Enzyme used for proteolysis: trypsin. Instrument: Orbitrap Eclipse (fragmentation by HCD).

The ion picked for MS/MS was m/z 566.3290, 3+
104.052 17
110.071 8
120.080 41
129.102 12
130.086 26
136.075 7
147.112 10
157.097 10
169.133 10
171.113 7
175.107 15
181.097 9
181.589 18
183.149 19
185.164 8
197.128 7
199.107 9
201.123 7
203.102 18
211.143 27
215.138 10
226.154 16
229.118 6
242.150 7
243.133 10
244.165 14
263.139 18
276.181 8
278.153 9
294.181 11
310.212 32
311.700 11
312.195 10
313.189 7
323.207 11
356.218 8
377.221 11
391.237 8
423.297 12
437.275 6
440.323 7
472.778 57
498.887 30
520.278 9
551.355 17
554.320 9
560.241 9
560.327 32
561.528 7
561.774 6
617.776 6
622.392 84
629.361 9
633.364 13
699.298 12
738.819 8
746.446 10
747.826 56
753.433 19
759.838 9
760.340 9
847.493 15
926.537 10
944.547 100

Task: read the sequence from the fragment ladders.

The precursor sits at m/z 566.3290 with charge 3+, so the neutral mass is 1695.965 Da.

Series: y; read from: C-terminus; start: water plus a proton (19.018):
y1 147.112: +128.094 = K
y2 278.153: +131.041 = M
y3 391.237: +113.084 = L/I
y4 520.278: +129.041 = E
y5 633.364: +113.086 = L/I
y6 746.446: +113.082 = L/I
y7 847.493: +101.047 = T
y8 944.547: +97.054 = P
Step from the final y ion to the whole peptide (MH+): 752.43 = residues left unassigned

b ions read from the N-terminal end; the starting point is a proton (1.007):
b2 211.143: +210.136 = perhaps L/I + P (order unknown)
b3 310.212: +99.069 = V
b4 423.297: +113.085 = L/I
b5 551.355: +128.058 = Q
b6 622.392: +71.037 = A
b7 753.433: +131.041 = M

Reading, N- to C-terminus: [210.136 Da]VLQAMPTLLELMK (unresolved stretches are given as masses). Read L as L or I.

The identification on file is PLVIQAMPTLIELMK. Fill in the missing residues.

PL accounts for the 210.136 gap (calc. 210.137).
Whole peptide: calculated 1695.967 Da, measured 1695.965.

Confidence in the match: 99%
Peak labels:
104.052,imm(M)
129.102,y1-H2O
130.086,y1-NH3
147.112,y1
171.113,int PT-CO
181.097,int PT-H2O
183.149,a2
197.128,int TL-H2O
199.107,int PT
211.143,b2
215.138,int TL
242.150,int IQ
243.133,int IE
278.153,y2
310.212,b3
313.189,int IQA
356.218,int LIE
391.237,y3
423.297,b4
472.778,y8²⁺
520.278,y4
551.355,b5
554.320,int PTLIE
560.327,precursor-H2O³⁺
622.392,b6
633.364,y5
746.446,y6
753.433,b7
847.493,y7
926.537,y8-H2O
944.547,y8